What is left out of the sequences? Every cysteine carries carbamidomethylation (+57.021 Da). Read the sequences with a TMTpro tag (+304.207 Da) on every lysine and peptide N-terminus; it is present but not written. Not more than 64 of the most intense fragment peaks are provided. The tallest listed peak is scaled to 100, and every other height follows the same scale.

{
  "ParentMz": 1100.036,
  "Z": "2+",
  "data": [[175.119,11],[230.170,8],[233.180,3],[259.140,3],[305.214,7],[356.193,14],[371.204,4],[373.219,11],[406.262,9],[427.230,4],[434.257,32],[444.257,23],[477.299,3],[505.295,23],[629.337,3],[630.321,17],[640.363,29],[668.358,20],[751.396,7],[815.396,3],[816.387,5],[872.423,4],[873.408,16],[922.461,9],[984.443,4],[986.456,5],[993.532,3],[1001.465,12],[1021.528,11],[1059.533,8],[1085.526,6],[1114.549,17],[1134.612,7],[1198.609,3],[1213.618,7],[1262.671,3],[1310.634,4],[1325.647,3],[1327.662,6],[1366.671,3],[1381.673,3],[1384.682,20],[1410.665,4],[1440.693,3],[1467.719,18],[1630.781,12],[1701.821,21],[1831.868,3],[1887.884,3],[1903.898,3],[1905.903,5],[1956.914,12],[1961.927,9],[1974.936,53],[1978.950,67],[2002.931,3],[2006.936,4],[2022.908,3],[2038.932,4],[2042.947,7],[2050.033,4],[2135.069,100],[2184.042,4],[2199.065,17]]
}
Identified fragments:
y1 +R 175.119
y3 +PT 373.219
y4 +A 444.257
y6 +GQ[+0.9840] 630.321
y8 +GE 816.387
y9 +G 873.408
y10 +Q 1001.465
y11 +L 1114.549
y12 +V 1213.618
y13 +N 1327.662
y14 +G 1384.682
b1 +E 434.257
b2 +A 505.295
b3 +Y 668.358
b4 +M[+15.9949] 815.396
b5 +G 872.423
b6 +N 986.456
b7 +V 1085.526
b8 +L 1198.609
y2-17 259.140
y3-17 356.193
y4-17 427.230
y10-17 984.443
y13-17 1310.634
y15-64 1467.719
y16-64 1630.781
y17-64 1701.821
b4-64 751.396
b6-64 922.461
b7-64 1021.528
b8-64 1134.612
b9-64 1262.671
b10-17 1366.671
b16-18 1905.903
b17-18 2006.936
a1 406.262
a2 477.299
a3 640.363
p 2199.065
whole tag 305.214
Proposed sequence: EAYM[+15.9949]GNVLQGGEGQ[+0.9840]APTR - 98%
Chemical formula: C86[13C]7H148N24[15N]2O33S
Theoretical neutral mass: 2198.0598 Da
Explained intensity: 58%
Backbone bonds with an ion: 14 of 17
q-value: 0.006
From protein: Acetyl-CoA acetyltransferase, mitochondrial (ACAT1, P24752)
Protein's organism: Homo sapiens
Measured neutral mass: 2198.057 Da
Stretches of unproven order: G11-E12, G13-Q14, P16-T17

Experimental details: Organism(s): Homo sapiens. Protease: trypsin. MS instrument: Q Exactive HF-X. Fragments with a clear isotope pattern were recalculated as singly charged ions.